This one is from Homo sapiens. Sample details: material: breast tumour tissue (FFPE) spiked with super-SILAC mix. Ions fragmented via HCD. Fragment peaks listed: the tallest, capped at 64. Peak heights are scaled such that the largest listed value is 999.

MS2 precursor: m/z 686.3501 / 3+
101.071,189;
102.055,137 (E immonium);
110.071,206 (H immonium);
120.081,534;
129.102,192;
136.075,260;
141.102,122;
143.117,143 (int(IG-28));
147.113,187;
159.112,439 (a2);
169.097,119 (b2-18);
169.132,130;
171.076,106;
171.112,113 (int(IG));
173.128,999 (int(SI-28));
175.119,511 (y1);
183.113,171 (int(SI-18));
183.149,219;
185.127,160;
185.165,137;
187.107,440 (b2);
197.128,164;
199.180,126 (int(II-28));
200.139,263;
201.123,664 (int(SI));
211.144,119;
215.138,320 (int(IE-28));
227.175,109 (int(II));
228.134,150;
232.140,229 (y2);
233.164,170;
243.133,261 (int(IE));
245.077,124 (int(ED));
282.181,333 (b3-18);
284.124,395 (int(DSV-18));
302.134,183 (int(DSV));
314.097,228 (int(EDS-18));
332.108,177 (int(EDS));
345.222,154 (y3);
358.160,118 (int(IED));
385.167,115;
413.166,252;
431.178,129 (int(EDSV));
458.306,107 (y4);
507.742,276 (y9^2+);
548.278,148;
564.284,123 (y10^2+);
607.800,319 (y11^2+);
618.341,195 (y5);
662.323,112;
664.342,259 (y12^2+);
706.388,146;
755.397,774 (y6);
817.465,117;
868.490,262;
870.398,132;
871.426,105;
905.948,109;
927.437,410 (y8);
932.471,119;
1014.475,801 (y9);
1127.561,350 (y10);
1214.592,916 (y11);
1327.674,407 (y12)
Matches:
1. VSIEDSVISLSGDHC(+57.02)IIGR (confidence 99%)
Formula: C86H145N25O31S; Calculated monoisotopic mass: 2056.0259 Da; Share of listed intensity explained: 71%; Measured neutral mass: 2056.028 Da